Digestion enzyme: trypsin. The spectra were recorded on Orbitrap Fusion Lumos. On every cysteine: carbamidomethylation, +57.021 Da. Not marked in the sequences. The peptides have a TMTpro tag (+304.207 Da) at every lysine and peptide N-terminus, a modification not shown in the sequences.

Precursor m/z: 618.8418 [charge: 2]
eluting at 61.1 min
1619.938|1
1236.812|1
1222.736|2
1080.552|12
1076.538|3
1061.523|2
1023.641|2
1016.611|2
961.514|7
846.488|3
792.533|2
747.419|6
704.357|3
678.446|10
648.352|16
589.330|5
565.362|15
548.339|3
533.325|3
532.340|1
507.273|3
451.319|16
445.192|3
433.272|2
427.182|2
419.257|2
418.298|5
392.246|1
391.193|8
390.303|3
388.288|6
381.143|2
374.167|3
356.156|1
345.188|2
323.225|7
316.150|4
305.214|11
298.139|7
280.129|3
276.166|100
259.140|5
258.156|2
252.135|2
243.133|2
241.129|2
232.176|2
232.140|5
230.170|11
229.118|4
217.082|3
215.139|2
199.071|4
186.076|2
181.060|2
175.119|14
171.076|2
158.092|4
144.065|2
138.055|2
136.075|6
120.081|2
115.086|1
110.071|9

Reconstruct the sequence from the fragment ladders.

At charge 2+, a precursor m/z of 618.8418 gives a neutral mass of 1235.669 Da.

y ladder as read from the C-terminus, with water plus a proton (19.018) as the base:
y1 175.119: +156.101 = R
y2 276.166: +101.047 = T
y3 391.193: +115.027 = a gap consistent with D
y5 589.330: +198.137 = a gap consistent with V + V
y6 704.357: +115.027 = D
Delta (MH+ - last y): 532.32 = a gap, perhaps D + L/I, or E + V, or M + P, after taking off the terminal +304.21

We read the b series from the N-terminus, starting from a proton (1.007):
b1 418.298: +417.291 = L/I with the terminal +304.21
b2 533.325: +115.027 = D
b3 648.352: +115.027 = D
b4 747.419: +99.067 = V
b5 846.488: +99.069 = V
b6 961.514: +115.026 = a gap consistent with D
Last b ion to MH+ minus water: 257.15 = a gap, perhaps R + T

These steps get as far as LDDVV<gap 115.026>TR, leaving the gaps open. L stands for leucine or isoleucine, which have the same mass.

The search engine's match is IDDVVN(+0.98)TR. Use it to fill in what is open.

115.026: N(+0.98), 115.027 by calculation
Whole peptide: calculated 1235.668 Da, measured 1235.669.

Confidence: 99%
Annotated peaks: y1-NH3 at 158.09, y1 at 175.12, internal-N(+0.98)T-H2O at 199.07, internal-N(+0.98)T at 217.08, y2-H2O at 258.16, y2-NH3 at 259.14, y2 at 276.17, internal-VN(+0.98)T-H2O at 298.14, whole tag at 305.21, internal-VN(+0.98)T at 316.15, y3-NH3 at 374.17, a1 at 390.30, y3 at 391.19, b1 at 418.30, b2 at 533.33, y5 at 589.33, b3 at 648.35, y6 at 704.36, b4 at 747.42, b5 at 846.49, b6 at 961.51